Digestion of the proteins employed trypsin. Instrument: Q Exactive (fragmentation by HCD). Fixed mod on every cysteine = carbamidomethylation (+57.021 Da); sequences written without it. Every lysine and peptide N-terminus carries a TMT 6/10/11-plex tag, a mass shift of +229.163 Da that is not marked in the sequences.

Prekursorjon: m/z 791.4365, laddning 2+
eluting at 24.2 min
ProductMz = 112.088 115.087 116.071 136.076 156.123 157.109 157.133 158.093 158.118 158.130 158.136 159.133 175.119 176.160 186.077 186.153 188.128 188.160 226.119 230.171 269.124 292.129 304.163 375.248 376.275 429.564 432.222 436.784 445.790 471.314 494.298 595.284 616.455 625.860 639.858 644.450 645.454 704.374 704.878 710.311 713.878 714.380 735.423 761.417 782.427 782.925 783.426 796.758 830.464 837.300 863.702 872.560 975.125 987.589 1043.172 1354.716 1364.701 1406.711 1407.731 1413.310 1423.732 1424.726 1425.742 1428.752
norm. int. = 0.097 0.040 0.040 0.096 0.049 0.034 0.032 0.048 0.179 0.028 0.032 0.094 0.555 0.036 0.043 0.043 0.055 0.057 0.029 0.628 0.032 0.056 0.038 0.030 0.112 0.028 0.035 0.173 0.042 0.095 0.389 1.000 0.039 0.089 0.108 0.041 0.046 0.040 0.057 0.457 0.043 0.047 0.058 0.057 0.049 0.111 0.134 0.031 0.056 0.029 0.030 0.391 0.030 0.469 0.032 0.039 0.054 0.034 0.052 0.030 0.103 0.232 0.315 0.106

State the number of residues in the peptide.
The peptide has 9 residues.

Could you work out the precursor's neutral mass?
1580.858 Da, where the mass equals 2 times (m/z − 1.00728).

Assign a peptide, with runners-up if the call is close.
GKLDDYQER
Probability correct: 0.99

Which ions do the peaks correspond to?
m/z 112.088: imm. R-NH3
m/z 136.076: imm. Y
m/z 157.109: y1-H2O+
m/z 158.093: y1-NH3+
m/z 175.119: y1+
m/z 230.171: intact tag
m/z 292.129: int(YQ)
m/z 304.163: y2+
m/z 432.222: y3+
m/z 436.784: b4++
m/z 494.298: b5++
m/z 595.284: y4+
m/z 616.455: a2+
m/z 639.858: b7++
m/z 644.450: b2+
m/z 704.374: b8++
m/z 704.878: b8++ M+1
m/z 710.311: y5+
m/z 782.427: p-H2O++
m/z 782.925: p-NH3++
m/z 783.426: p-NH3++ M+1
m/z 872.560: b4+
m/z 987.589: b5+

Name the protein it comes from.
Caprin-1 (Caprin1, Q60865), residues 71 to 79.

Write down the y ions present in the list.
y1, y2, y3, y4 and y5.